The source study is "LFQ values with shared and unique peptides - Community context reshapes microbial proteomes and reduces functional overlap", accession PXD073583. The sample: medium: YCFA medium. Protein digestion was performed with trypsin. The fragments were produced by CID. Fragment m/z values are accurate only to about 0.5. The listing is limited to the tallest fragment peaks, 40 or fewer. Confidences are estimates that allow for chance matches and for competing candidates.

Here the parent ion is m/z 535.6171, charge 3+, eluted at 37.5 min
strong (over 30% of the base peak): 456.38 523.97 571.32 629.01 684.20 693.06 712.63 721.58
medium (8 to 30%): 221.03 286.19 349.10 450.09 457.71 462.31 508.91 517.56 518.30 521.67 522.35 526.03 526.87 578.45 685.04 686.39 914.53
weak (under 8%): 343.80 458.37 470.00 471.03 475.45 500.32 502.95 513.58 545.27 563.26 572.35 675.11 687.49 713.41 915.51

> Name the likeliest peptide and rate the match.
YGQTIKPMDPEVVK
Reliability: very high, 99%

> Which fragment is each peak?
571.32 y5; 286.19 y5²⁺; 686.39 y6; 343.80 y6²⁺; 914.53 y8; 457.71 y8²⁺; 521.67 y9²⁺; 578.45 y10²⁺; 629.01 y11²⁺; 693.06 y12²⁺; 462.31 y12³⁺; 721.58 y13²⁺; 221.03 b2; 349.10 b3; 450.09 b4; 563.26 b5; 517.56 b9²⁺; 545.27 b5-H2O; 508.91 b9-H2O²⁺; 572.35 y5 isotope; 687.49 y6 isotope; 915.51 y8 isotope

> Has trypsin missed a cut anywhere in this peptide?
None present.

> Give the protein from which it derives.
Oxaloacetate decarboxylase, alpha subunit (SAMN02745229_02299, A0A1M5ZJA4, Butyrivibrio fibrisolvens), residues 381 to 394.

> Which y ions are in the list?
y5, y6, y8, y9, y10, y11, y12 and y13.

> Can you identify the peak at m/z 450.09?
m/z 450.09 is due to b4, that is, the first 4 residues (YGQT), charge 1+.